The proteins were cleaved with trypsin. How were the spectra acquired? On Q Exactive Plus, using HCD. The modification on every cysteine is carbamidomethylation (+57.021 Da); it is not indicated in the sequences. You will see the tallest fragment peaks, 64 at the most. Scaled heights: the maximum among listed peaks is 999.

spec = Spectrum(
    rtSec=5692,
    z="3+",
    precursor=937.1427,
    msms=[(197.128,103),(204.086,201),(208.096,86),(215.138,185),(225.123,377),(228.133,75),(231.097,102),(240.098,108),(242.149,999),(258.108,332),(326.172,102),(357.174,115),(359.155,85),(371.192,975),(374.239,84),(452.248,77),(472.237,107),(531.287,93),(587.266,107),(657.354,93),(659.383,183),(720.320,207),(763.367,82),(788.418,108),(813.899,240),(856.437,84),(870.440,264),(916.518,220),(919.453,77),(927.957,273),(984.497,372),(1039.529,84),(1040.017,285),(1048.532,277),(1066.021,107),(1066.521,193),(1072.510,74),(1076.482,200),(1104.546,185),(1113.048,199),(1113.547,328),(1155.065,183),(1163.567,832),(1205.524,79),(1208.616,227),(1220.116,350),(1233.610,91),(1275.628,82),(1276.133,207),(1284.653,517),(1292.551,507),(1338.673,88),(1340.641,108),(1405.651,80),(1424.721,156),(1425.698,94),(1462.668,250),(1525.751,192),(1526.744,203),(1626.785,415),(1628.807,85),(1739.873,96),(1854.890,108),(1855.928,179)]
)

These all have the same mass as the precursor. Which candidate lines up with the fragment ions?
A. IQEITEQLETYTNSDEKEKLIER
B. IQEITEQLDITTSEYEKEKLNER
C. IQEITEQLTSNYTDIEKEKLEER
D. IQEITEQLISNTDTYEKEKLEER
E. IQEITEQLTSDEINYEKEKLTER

Best fit: B

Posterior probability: 0.99
Peak assignments:
197.128: int. IT-H2O
215.138: int. IT
225.123: b2-NH3
228.133: int. LN
231.097: int. TE
240.098: int. QE-H2O
242.149: b2
258.108: int. QE
357.174: int. QLD
359.155: int. TEQ
371.192: b3
472.237: int. QEIT
531.287: y4
659.383: y5
763.367: y12++
788.418: y6
813.899: y13++
870.440: y14++
916.518: y7
919.453: y15-NH3++
927.957: y15++
984.497: y16++
1039.529: y17-H2O++
1040.017: y17-NH3++
1048.532: y17++
1104.546: y18-NH3++
1113.048: y18++
1113.547: y18++ 13C
1155.065: y19-NH3++
1163.567: y19++
1208.616: y9
1220.116: y20++
1275.628: y21-H2O++
1276.133: y21-NH3++
1284.653: b11
1424.721: y11
1525.751: y12
1526.744: y12 13C
1626.785: y13
1739.873: y14
1854.890: y15